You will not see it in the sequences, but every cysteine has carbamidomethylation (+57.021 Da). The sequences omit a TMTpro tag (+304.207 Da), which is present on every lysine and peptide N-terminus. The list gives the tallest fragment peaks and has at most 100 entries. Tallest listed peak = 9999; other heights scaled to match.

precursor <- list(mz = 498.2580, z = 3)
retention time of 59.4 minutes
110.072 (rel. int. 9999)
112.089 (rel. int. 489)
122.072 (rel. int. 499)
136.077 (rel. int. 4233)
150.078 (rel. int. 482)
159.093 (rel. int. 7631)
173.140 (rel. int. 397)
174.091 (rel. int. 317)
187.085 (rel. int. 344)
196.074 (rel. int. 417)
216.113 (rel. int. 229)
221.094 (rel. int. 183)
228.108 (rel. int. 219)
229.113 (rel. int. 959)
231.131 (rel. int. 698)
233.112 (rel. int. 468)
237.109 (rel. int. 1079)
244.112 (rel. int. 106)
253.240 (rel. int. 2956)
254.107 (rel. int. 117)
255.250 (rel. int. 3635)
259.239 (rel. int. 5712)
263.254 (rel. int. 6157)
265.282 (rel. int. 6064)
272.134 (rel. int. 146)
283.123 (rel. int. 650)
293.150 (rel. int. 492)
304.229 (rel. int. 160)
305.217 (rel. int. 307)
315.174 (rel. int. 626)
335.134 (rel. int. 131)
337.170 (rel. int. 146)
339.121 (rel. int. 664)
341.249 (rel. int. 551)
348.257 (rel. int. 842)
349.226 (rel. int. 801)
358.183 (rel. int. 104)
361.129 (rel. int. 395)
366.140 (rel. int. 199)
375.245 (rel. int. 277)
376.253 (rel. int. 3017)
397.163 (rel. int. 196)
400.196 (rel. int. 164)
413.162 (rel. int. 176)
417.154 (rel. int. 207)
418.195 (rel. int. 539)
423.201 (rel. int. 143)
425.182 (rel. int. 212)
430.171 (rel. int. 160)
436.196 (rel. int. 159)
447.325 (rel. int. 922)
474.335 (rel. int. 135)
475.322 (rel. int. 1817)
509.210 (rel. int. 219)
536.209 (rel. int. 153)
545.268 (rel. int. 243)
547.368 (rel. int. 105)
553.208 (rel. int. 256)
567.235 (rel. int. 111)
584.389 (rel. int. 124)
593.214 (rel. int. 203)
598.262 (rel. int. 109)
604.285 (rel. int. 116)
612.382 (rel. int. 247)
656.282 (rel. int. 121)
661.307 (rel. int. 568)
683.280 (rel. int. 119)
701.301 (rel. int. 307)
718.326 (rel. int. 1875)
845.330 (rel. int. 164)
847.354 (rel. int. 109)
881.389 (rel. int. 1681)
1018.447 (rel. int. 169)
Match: AVHYGGWENR
Assignment confidence: almost certain, 99%
Alternative assignments: nothing close
PTMs: only the fixed ones
Chemical formula: C61[13C]7H98N18[15N]2O18
Calculated monoisotopic mass: 1491.7544 Da
Precursor mass error: -1.5 ppm
Matched intensity: 46%
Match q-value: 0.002
Precursor neutral mass: 1491.752 Da
Identified fragments: 604.285 y4 | 661.307 y5 | 718.326 y6 | 881.389 y7 | 1018.447 y8 | 376.253 b1 | 475.322 b2 | 612.382 b3 | 272.134 y2-NH3 | 400.196 y3-H2O | 701.301 y6-NH3 | 348.257 a1 | 447.325 a2 | 584.389 a3 | 221.094 YG internal | 430.171 WEN internal | 110.072 immonium H | 136.077 immonium Y | 159.093 immonium W | 305.217 cleaved tag

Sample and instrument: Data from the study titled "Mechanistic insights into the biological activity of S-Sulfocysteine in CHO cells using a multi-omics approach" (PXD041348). The material is from Cricetulus griseus. Experimental condition: run type: fraction series; strain: CHO-K1 GS; material: cells; extract: tryptic peptides, high pH reversed-phase fraction; fraction: fraction 2. Enzymatic digestion was performed using trypsin. Instrument: timsTOF Pro.